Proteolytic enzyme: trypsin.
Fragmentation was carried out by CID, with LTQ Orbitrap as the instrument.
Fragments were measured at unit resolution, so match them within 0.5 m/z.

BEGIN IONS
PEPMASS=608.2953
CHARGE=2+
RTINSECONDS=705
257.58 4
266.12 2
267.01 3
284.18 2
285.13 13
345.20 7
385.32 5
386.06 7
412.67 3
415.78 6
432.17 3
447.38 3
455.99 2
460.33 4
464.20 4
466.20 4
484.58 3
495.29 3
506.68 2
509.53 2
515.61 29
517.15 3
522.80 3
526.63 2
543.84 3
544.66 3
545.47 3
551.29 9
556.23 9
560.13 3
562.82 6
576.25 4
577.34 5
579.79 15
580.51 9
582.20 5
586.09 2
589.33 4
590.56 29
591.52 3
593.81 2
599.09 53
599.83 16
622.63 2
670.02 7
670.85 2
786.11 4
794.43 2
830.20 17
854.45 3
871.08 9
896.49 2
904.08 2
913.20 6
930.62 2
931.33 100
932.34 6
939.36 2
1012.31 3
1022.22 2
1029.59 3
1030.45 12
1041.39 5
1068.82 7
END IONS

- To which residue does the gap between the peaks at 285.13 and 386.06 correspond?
  Subtraction gives 100.93, which matches the residue mass of threonine (T) (101.05).

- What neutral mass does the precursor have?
  1214.576 Da = 2 × (m/z − 1.00728).

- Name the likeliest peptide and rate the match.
  NAVTC(+57.02)GSIEHK
Conf.: secure, 99%

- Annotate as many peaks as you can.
  y2-H2O at 266.12, y2 at 284.18, b3 at 285.13, b4 at 386.06, y9^2 at 515.61, y10^2 at 551.29, b6-NH3 at 586.09, precursor-H2O^2 at 599.09, y7 at 830.20, y8 at 931.33, y9-H2O at 1012.31, y9 at 1030.45

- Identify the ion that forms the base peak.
  The ion y8 gives the peak at m/z 931.33; it corresponds to the last 8 residues (TCGSIEHK), charge 1+.

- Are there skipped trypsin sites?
  No.